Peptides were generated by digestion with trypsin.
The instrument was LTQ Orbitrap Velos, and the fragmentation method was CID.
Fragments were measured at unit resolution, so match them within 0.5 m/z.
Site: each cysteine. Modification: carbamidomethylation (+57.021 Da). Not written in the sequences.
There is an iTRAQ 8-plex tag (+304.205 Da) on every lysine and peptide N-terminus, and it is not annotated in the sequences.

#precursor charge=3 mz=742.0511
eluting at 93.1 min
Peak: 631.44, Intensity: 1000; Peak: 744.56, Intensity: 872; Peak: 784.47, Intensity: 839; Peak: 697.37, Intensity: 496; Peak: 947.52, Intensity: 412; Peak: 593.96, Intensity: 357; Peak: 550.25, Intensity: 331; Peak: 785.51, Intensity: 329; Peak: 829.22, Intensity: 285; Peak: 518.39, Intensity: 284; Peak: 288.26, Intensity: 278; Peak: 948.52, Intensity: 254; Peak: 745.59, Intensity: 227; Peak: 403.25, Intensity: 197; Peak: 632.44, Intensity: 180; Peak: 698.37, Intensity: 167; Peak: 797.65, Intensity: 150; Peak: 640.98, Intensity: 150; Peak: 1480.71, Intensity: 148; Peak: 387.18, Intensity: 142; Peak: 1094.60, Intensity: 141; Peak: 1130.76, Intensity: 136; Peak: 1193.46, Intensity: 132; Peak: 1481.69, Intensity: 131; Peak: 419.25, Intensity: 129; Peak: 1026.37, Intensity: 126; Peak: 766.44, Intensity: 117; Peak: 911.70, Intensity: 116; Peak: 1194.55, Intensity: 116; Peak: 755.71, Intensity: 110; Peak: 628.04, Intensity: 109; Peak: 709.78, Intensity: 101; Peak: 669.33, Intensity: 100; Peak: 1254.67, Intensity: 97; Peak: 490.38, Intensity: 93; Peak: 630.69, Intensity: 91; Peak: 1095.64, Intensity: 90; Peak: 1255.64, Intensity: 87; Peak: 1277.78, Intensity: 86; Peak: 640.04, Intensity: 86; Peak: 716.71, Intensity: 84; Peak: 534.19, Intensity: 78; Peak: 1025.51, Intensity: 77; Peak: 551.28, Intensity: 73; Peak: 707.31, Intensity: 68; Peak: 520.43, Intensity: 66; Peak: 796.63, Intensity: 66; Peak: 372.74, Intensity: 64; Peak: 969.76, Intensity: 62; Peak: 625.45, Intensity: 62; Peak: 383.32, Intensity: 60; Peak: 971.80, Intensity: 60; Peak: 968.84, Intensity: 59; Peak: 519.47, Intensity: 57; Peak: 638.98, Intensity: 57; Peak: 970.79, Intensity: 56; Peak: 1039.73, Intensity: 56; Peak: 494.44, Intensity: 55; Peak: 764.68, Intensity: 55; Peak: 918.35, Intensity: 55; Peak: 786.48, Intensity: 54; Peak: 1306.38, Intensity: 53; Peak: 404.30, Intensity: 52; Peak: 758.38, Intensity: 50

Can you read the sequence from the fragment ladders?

At charge 3+, a precursor m/z of 742.0511 gives a neutral mass of 2223.131 Da.

y ions read from the C-terminal end; the starting point is water plus a proton (19.018):
y2 288.26: +269.24 = a gap consistent with L/I + R
y3 403.25: +114.99 = D
y4 550.25: +147.00 = F
y5 697.37: +147.12 = F
y6 784.47: +87.10 = S
y7 947.52: +163.05 = Y
y8 1094.60: +147.08 = F
y9 1254.67: +160.07 = C(+57.02)
y11 1480.71: +226.04 = a gap consistent with E + P, or L/I + L/I
How far from the last y ion to MH+? 743.43 = an open gap

Starting from a proton (1.007), the b series reads from the N-terminus:
b1 419.25: +418.24 = N with the terminal +304.21
b2 518.39: +99.14 = V
b3 631.44: +113.05 = L/I
b4 744.56: +113.12 = L/I
b? 1130.76: +386.20 = an open gap
b? 1277.78: +147.02 = F

Sequence with mass gaps: NVLL[226.04]CFYSFFD[269.24]. Read L as L or I.

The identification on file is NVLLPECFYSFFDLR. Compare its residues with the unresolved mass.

Gap 226.04 -> PE (226.095)
Gap 269.24 -> LR (269.185)
Its calculated mass is 2223.134 Da, and the precursor gives 2223.131.

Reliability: firm
Assigned peaks: y2 = 288.26 | y3 = 403.25 | y3 isotope = 404.30 | b1 = 419.25 | a2 = 490.38 | b2 = 518.39 | b2 isotope = 519.47 | y4 = 550.25 | y4 isotope = 551.28 | y9++ = 628.04 | b8-H2O++ = 630.69 | b3 = 631.44 | b3 isotope = 632.44 | y5 = 697.37 | y5 isotope = 698.37 | b4 = 744.56 | b4 isotope = 745.59 | b10-H2O++ = 755.71 | b10++ = 764.68 | y6-H2O = 766.44 | y6 = 784.47 | y6 isotope = 785.51 | y12++ = 797.65 | b11-H2O++ = 829.22 | b12++ = 911.70 | y7 = 947.52 | y7 isotope = 948.52 | b14++ = 1025.51 | y8 = 1094.60 | y8 isotope = 1095.64 | b7 = 1130.76 | y9 = 1254.67 | y9 isotope = 1255.64 | b8 = 1277.78 | y11 = 1480.71 | y11 isotope = 1481.69